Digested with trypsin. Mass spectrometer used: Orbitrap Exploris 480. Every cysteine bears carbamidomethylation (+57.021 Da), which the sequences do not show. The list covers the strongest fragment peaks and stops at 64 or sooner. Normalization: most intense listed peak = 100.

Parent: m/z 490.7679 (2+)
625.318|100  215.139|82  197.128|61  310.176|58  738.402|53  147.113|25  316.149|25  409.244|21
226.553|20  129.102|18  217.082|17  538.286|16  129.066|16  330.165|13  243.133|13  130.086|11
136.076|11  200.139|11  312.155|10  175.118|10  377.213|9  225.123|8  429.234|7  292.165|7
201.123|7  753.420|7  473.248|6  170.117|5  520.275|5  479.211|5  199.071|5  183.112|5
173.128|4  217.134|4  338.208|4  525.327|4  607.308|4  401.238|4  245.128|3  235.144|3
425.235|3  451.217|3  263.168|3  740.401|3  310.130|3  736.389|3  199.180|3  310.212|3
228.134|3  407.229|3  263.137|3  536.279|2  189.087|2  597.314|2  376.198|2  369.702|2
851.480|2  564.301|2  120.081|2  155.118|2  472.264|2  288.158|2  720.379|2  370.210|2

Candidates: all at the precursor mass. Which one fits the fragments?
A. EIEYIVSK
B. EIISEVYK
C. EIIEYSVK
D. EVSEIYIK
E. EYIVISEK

Pick B, EIISEVYK. A count of matched b and y ions gives 5 for A, 9 for B, 6 for C, 3 for D and 2 for E.

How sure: 99%
Fragment annotation:
129.102  y1-H2O
130.086  y1-NH3
136.076  imm Y
147.113  y1
173.128  internal-IS-CO
183.112  internal-IS-H2O
189.087  internal-SE-CO
199.071  internal-SE-H2O
201.123  internal-IS
215.139  a2
217.082  internal-SE
225.123  b2-H2O
235.144  internal-VY-CO
243.133  b2
263.137  internal-VY
292.165  y2-H2O
310.176  y2
312.155  internal-ISE-H2O
316.149  internal-SEV
330.165  internal-ISE
338.208  b3-H2O
369.702  y6^2
409.244  y3
425.235  b4-H2O
429.234  internal-ISEV
479.211  internal-SEVY
520.275  y4-H2O
538.286  y4
607.308  y5-H2O
625.318  y5
738.402  y6
851.480  y7